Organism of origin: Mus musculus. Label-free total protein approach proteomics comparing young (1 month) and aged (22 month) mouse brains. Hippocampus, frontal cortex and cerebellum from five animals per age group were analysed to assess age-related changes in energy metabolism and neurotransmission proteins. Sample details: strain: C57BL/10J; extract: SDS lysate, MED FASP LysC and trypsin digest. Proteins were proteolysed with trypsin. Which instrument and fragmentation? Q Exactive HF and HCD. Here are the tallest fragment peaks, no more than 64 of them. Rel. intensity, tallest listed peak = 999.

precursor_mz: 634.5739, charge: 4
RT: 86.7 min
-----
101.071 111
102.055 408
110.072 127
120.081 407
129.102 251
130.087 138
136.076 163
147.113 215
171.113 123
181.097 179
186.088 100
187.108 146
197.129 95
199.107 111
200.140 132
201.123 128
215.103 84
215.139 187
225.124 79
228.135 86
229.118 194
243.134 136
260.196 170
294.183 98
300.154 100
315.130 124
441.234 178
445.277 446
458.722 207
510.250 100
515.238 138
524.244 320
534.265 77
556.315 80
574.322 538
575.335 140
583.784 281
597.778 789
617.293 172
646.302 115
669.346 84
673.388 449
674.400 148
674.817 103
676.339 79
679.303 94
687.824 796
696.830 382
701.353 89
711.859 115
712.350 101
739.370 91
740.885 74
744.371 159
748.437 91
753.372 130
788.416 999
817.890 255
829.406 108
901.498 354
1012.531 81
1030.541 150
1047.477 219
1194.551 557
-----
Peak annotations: 147.113 [y1]; 260.196 [y2]; 445.277 [y4]; 574.322 [y5]; 673.388 [y6]; 788.416 [y7]; 901.498 [y8]; 1030.541 [y9]; 228.135 [b2]; 701.353 [b6]; 829.406 [b7]; 458.722 [b8 2+]; 1047.477 [b9]; 524.244 [b9 2+]; 1194.551 [b10]; 597.778 [b10 2+]; 646.302 [b11 2+]; 696.830 [b12 2+]; 753.372 [b13 2+]; 817.890 [b14 2+]; 129.102 [y1-H2O]; 130.087 [y1-NH3]; 556.315 [y5-H2O]; 1012.531 [y9-H2O]; 515.238 [b9-H2O 2+]; 687.824 [b12-H2O 2+]; 744.371 [b13-H2O 2+]; 200.140 [a2]; 171.113 [int PT-CO]; 181.097 [int PT-H2O]; 186.088 [int GQ]; 187.108 [int DV-CO]; 197.129 [int TL-H2O]; 199.107 [int PT]; 201.123 [int ID-CO]; 215.103 [int DV]; 215.139 [int TL]; 225.124 [int LE-H2O]; 229.118 [int ID]; 243.134 [int LE]; 315.130 [int EGQ]; 441.234 [int PTLE]; 669.346 [int PTLEID]; 101.071 [Q immonium]; 102.055 [E immonium]; 110.072 [H immonium]; 120.081 [F immonium]
Top hit: NLAHQHQSMFPTLEIDVEGQLK
Assignment confidence: 99%
Next best: none
Modifications: none | Chemical formula: C111H175N31O35S | Calculated monoisotopic mass: 2534.2588 Da | Error: +3.0 ppm | Cleavages seen: 16 of 21 | From protein: Adenylosuccinate synthetase isozyme 1 (Adss1, P28650) | Residues: 198-219 | Observed mass: 2534.266 Da